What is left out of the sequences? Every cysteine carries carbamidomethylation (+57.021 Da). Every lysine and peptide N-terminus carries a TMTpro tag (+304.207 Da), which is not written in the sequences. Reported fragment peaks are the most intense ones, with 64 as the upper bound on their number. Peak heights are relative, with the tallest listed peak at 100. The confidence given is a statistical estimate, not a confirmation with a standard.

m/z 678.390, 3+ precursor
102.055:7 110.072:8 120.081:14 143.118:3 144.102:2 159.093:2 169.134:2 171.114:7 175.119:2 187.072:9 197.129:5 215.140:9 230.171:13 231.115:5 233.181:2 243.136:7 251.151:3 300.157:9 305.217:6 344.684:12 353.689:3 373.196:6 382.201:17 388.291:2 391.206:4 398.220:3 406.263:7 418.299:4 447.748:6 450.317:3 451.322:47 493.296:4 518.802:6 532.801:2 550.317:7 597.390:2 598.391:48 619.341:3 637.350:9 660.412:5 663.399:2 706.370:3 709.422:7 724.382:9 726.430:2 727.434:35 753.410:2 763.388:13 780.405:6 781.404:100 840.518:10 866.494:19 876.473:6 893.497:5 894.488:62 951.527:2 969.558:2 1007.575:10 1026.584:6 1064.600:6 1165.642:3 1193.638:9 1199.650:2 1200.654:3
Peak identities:
451.322: y1
598.391: y2
727.434: y3
840.518: y4
969.558: y5
1026.584: y6
406.263: b1
493.296: b2
550.317: b3
637.350: b4
724.382: b5
781.404: b6
894.488: b7
1007.575: b8
1064.600: b9
1193.638: b10
709.422: y3-H2O
619.341: b4-H2O
706.370: b5-H2O
763.388: b6-H2O
876.473: b7-H2O
753.410: a6
866.494: a7
1165.642: a10
143.118: internal-GL-CO
171.114: internal-GL
187.072: internal-GE
215.140: internal-EI-CO
243.136: internal-EI
300.157: internal-LGE
102.055: imm. E
120.081: imm. F
305.217: whole tag
Proposed sequence: TSGSSGLLGEIEFK
Probability correct: 0.99
Mods: only the fixed ones
Monoisotopic mass: 2032.1338 Da
Matched intensity: 78%
Cleavages seen: 13 of 13
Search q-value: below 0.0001
From protein: Brefeldin A-inhibited guanine nucleotide-exchange protein 3 (Arfgef3, Q3UGY8)
Organism: Mus musculus
Observed mass: 2032.148 Da

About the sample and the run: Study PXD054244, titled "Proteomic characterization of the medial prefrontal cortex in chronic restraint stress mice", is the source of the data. In terms of species, the sample is from Mus musculus. Conditions of this sample: material: medial prefrontal cortex. enzyme=trypsin. Instrument = Orbitrap Fusion Lumos.